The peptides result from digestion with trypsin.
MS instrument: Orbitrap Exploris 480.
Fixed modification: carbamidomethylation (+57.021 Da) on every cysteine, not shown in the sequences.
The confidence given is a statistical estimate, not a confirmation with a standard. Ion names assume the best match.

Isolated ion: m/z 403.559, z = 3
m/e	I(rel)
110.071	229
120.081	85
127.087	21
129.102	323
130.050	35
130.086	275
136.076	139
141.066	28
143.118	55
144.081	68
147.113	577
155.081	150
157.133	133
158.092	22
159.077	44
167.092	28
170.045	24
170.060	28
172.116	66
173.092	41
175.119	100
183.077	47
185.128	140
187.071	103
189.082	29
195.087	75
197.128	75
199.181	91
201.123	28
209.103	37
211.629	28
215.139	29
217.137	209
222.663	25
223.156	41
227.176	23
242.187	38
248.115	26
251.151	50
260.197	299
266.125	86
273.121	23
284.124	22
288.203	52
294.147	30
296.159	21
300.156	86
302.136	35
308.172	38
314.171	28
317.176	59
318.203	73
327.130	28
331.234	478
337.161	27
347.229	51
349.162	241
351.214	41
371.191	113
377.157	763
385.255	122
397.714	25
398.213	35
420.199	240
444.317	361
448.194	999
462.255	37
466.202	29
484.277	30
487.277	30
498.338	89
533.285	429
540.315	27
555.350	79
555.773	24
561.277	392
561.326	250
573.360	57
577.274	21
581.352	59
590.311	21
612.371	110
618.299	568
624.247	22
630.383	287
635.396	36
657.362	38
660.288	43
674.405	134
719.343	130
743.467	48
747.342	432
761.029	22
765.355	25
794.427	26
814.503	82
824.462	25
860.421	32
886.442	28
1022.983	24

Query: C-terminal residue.
K (lysine).

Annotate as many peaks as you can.
* 147.113 = y1
* 260.197 = y2
* 331.234 = y3
* 444.317 = y4
* 222.663 = y4^2+
* 573.360 = y5
* 630.383 = y6
* 743.467 = y7
* 814.503 = y8
* 540.315 = y11^2+
* 466.202 = b5
* 765.355 = b8
* 129.102 = y1-18
* 130.086 = y1-17
* 242.187 = y2-18
* 555.350 = y5-18
* 612.371 = y6-18
* 183.077 = b2-18
* 377.157 = b4-18
* 189.082 = b4-18^2+
* 448.194 = b5-18
* 561.277 = b6-18
* 618.299 = b7-18
* 747.342 = b8-18
* 860.421 = b9-18
* 173.092 = a2
* 157.133 = int. AL-28
* 159.077 = int. GE-28
* 167.092 = int. GH-28
* 185.128 = int. AL
* 187.071 = int. GE
* 195.087 = int. GH
* 209.103 = int. HA
* 266.125 = int. AGH
* 296.159 = int. EIA-18
* 300.156 = int. LGE
* 314.171 = int. EIA
* 337.161 = int. AGHA
* 371.191 = int. ALGE
* 110.071 = immonium H

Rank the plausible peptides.
EAGHALGEIALK, 99%

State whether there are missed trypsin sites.
No, none.

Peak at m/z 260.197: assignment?
The peak at m/z 260.197 is the ion y2, which here means the last 2 residues (LK), charge 1+.

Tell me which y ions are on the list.
y1, y2, y3, y4, y5, y6, y7, y8 and y11.

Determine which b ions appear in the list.
b5 and b8.